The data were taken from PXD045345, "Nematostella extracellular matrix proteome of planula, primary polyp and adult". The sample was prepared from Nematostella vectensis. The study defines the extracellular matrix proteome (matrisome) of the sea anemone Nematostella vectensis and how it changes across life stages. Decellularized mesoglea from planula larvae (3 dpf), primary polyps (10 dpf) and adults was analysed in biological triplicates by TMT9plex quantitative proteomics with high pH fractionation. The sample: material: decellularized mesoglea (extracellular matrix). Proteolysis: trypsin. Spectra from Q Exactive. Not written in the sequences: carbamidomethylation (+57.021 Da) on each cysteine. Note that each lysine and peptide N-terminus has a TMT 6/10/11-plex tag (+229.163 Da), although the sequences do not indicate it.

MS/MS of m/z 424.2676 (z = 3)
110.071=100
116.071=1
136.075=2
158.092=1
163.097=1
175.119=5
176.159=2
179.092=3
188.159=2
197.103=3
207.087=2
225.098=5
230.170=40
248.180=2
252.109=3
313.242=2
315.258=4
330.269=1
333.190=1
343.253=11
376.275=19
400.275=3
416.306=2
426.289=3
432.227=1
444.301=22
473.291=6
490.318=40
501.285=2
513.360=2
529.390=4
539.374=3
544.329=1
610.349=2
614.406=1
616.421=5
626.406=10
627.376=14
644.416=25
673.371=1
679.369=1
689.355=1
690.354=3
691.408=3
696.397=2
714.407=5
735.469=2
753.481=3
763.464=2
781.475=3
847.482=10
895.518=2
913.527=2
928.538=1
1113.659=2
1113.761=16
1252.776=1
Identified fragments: 110.07 imm. H; 197.10 SH-CO internal; 207.09 SH-H2O internal; 225.10 SH internal; 230.17 tag ion; 252.11 HN internal; 315.26 a1; 343.25 b1; 376.28 y1; 416.31 a2; 426.29 b2-H2O; 444.30 b2; 473.29 y2-NH3; 490.32 y2; 529.39 a3; 539.37 b3-H2O; 610.35 y3-NH3; 616.42 a4; 626.41 b4-H2O; 627.38 y3; 644.42 b4; 696.40 y4-H2O; 714.41 y4; 753.48 a5; 763.46 b5-H2O; 781.48 b5; 895.52 b6; 928.54 y6
Best candidate: LTLSHNK (almost certain)
PTMs: only the fixed ones | Cleavages seen: 6 of 6 | Source protein: Disease resistance R13L4/SHOC-2-like LRR domain-containing protein (NEMVEDRAFT_v1g173264, A7SQP8) | Location: 45-51 | Order not shown by the fragments: none